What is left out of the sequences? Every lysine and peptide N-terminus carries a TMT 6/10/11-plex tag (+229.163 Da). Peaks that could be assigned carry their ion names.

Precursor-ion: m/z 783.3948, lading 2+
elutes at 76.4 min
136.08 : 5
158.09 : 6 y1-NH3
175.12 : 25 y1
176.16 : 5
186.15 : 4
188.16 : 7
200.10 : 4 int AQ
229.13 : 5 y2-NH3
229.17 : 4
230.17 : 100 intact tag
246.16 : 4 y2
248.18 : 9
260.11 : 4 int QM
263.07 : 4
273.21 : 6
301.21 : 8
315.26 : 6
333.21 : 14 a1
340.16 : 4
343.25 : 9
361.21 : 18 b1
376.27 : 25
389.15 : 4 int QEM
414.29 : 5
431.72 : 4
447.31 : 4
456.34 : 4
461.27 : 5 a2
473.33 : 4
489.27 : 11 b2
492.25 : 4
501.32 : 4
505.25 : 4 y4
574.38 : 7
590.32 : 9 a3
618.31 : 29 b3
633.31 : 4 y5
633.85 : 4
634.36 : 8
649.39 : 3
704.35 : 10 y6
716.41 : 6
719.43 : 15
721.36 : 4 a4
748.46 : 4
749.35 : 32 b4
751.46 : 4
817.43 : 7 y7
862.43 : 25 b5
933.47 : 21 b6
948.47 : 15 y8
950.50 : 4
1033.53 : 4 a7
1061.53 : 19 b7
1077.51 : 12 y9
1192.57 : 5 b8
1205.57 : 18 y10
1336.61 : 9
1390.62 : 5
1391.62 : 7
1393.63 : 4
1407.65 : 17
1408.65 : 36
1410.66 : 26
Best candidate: MQEMLAQMQAR - 99%
Modified residues: only the fixed ones | Precursor mass error: +1.5 ppm | Share of listed intensity explained: 59% | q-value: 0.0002 | Taxon: Drosophila melanogaster

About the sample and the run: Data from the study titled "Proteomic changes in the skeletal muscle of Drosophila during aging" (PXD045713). Sampled organism(s): Drosophila melanogaster. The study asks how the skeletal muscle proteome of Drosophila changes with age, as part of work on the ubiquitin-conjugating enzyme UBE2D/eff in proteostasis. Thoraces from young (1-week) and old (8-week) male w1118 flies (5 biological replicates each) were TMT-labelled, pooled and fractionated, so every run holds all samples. Thoraces (50 per sample) homogenised in 8 M urea, LysC/trypsin digestion, TMT 10-plex labelling, pooled, basic pH reverse-phase fractionation, acidic pH C18 nanoLC-MS/MS on Orbitrap Fusion, data-dependent HCD. enzyme=trypsin. Run on Orbitrap Fusion, fragmented with HCD.